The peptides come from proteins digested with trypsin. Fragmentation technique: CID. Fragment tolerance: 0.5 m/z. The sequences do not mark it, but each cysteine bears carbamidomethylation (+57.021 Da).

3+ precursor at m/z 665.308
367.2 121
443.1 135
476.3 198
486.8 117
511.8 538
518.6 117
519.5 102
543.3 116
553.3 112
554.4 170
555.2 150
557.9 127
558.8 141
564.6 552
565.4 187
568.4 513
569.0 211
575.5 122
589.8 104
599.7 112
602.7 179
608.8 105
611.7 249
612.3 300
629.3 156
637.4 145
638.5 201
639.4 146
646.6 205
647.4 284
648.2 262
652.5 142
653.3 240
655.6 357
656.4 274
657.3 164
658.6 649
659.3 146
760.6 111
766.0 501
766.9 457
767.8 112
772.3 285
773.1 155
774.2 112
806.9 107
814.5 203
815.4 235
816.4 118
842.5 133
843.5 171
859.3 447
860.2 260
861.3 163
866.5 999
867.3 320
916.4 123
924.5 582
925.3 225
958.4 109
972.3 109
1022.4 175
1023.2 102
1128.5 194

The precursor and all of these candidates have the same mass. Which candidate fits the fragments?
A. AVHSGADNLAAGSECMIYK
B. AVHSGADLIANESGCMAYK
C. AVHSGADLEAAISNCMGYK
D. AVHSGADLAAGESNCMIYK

C, that is, AVHSGADLEAAISNCMGYK.

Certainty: 0.99
What each peak is:
| m/z | ion |
|---|---|
| 367.2 | y3 |
| 476.3 | b10 2+ |
| 511.8 | b11 2+ |
| 557.9 | y10 2+ |
| 568.4 | b12 2+ |
| 612.3 | b13 2+ |
| 638.5 | b7 |
| 658.6 | y5 |
| 772.3 | y6 or y14 2+ |
| 814.5 | b16 2+ |
| 859.3 | y7 |
| 860.2 | y7 isotope |
| 924.5 | b18 2+ |
| 972.3 | y8 |